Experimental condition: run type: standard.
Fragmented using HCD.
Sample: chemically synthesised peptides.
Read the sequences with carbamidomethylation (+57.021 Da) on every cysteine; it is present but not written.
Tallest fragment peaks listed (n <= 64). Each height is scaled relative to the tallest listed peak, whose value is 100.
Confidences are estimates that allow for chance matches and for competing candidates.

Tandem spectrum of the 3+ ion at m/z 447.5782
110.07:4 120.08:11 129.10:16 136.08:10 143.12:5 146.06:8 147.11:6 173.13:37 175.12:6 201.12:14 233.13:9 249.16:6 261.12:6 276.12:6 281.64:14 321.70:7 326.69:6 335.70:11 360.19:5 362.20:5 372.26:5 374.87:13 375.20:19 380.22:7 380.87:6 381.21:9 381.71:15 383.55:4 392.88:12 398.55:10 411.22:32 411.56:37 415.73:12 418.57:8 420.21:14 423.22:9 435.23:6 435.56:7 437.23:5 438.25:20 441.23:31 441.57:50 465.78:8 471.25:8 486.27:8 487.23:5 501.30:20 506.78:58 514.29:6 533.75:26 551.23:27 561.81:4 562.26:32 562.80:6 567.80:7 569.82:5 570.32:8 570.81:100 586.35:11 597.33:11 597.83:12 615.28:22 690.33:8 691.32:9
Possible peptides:
  SLQHLSRCALR - very high
PTMs: only the fixed ones
Mass error: -1.1 ppm
Explained intensity: 30%
Bonds covered: 6 of 10
Residues the ladder does not order: S6-L10
Fragment annotation: {"H immonium": 110.07, "a2": 173.13, "y1": 175.12, "b2": 201.12, "y9^3+": 380.87, "y6^2+": 381.71, "y10^3+": 418.57, "y7^2+": 438.25, "y8^2+": 506.78, "y9-18^2+": 561.81, "y9^2+": 570.81}